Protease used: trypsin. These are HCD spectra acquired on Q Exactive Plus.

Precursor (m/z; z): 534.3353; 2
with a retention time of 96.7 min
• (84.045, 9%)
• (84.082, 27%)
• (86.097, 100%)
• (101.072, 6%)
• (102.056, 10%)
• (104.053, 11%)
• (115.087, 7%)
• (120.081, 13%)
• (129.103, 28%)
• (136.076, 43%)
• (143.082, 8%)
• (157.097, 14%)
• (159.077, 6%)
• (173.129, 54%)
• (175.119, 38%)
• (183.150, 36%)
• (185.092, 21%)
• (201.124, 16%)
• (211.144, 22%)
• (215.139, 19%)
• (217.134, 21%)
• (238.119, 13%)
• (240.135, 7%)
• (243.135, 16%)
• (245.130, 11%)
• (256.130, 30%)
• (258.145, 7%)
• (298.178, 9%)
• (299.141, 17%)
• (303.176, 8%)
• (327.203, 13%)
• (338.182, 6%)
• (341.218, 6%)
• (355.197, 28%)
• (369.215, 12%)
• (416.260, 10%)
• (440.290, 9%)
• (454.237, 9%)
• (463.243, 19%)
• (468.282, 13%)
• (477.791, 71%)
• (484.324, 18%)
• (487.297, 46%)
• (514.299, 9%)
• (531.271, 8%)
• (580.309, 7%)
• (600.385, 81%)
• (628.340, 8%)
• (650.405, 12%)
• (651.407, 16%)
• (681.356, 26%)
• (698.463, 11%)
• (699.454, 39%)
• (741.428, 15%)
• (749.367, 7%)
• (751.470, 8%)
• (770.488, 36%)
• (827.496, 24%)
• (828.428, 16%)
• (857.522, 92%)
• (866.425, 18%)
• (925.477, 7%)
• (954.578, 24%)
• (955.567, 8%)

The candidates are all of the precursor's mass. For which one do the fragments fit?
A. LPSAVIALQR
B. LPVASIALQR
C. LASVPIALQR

Best fit: A

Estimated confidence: 99%
Annotation:
| m/z | ion |
|---|---|
| 86.097 | imm(L/I) |
| 857.522 | y8 |
| 600.385 | y5 |
| 477.791 | y9++ |
| 487.297 | y4 |
| 699.454 | y6 |
| 175.119 | y1 |
| 770.488 | y7 |
| 183.150 | a2 |
| 256.130 | internal-PSA |
| 355.197 | internal-PSAV |
| 954.578 | y9 |
| 211.144 | b2 |
| 185.092 | internal-PS |
| 157.097 | internal-PS-CO |
| 468.282 | b5 |
| 238.119 | internal-PSA-H2O |
| 369.215 | b4 |
| 416.260 | y3 |
| 298.178 | b3 |
| 84.045 | imm(Q-NH3) |
| 440.290 | a5 |
| 303.176 | y2 |
| 240.135 | internal-SAV-H2O |
| 258.145 | internal-SAV |
| 101.072 | imm(Q) |
| 159.077 | internal-SA |
| 341.218 | a4 |